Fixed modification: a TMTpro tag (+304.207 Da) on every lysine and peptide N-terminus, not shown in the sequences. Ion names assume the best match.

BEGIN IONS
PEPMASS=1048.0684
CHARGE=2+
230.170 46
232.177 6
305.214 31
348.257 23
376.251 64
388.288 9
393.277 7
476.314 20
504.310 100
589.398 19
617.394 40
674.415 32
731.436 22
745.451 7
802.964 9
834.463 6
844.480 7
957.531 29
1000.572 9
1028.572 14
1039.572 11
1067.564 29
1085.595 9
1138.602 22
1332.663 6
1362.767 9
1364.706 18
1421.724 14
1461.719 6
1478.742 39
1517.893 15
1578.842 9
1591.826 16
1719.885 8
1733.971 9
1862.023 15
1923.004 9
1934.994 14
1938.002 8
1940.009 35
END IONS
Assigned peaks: [(1067.56, "y8"), (1138.60, "y9 +A"), (1364.71, "y11 +PE"), (1421.72, "y12 +G"), (1478.74, "y13 +G"), (1591.83, "y14 +I"), (1719.89, "y15 +Q"), (376.25, "b1 +A"), (504.31, "b2 +Q"), (617.39, "b3 +I"), (674.42, "b4 +G"), (731.44, "b5 +G"), (957.53, "b7 +PE"), (1028.57, "b8 +A"), (1085.60, "b9 +G"), (1517.89, "b10 +K"), (802.96, "b11^2 +S"), (1733.97, "b12 +E"), (1862.02, "b13 +Q"), (1461.72, "y13-NH3"), (348.26, "a1"), (476.31, "a2"), (589.40, "a3"), (1000.57, "a8"), (305.21, "tag ion")]
Candidates, best first:
1) AQIGGPEAGKSEQSGA - very high
Mods: only the fixed ones; Theoretical neutral mass: 2094.1202 Da; Matched intensity: 76%; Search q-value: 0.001; Protein match: Heat shock protein beta-1 (Hspb1, P14602); Measured neutral mass: 2094.122 Da; Specificity: one end was not made by the enzyme; Order not fixed by the main ion series: P6-E7, S14-A16

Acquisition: Species: Mus musculus. Proteolysis was carried out with trypsin. Acquisition instrument: Orbitrap Fusion Lumos.